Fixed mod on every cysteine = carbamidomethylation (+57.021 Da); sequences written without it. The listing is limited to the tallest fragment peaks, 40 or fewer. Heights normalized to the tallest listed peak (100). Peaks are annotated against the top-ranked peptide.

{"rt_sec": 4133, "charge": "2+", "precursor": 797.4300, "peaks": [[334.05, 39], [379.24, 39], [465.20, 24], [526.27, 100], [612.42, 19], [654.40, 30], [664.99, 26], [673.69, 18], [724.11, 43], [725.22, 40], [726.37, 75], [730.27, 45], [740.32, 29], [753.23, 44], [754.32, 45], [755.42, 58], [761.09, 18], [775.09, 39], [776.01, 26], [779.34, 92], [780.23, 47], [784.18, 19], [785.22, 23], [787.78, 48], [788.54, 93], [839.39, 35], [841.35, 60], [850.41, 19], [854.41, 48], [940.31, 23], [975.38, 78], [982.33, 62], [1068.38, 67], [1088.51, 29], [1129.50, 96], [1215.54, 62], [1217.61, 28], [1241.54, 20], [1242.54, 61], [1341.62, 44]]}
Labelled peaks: {"y4": 526.27, "y9": 1129.50, "parent-H2O^2": 788.54, "b9": 1068.38, "b10": 1215.54, "y8": 982.33, "y10": 1242.54, "y6": 755.42, "y7": 854.41, "y11": 1341.62, "y3": 379.24, "b3-H2O": 334.05, "b7": 839.39, "y5": 654.40, "b6": 740.32, "b4": 465.20, "b8": 940.31, "b5": 612.42}
ID: HDVLFQVTQFPTR(+6) 99%
Modified residues: a heavy SILAC label on R13 | Chemical formula: C67[13C]6H110N20O20 | Theoretical neutral mass: 1592.8407 Da | Precursor mass error: +3.0 ppm | Backbone bonds with an ion: 9 of 12 | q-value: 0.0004 | Protein match: Chondroitin sulfate proteoglycan 4 (Cspg4, Q8VHY0) | Location: 1750-1762 | Protein's organism: Mus musculus | Neutral mass: 1592.845 Da

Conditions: Sample species: Mus musculus. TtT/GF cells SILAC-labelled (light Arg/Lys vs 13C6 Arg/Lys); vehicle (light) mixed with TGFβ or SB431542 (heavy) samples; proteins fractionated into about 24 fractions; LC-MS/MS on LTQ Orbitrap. The sample: strain: TtT/GF; material: cultured cells; silac mix: vehicle (light) and SB431542 TGFβ receptor I inhibitor (heavy); fraction: fraction 13. The protease here was trypsin. The instrument used was LTQ Orbitrap. Fragment m/z values are accurate only to about 0.5.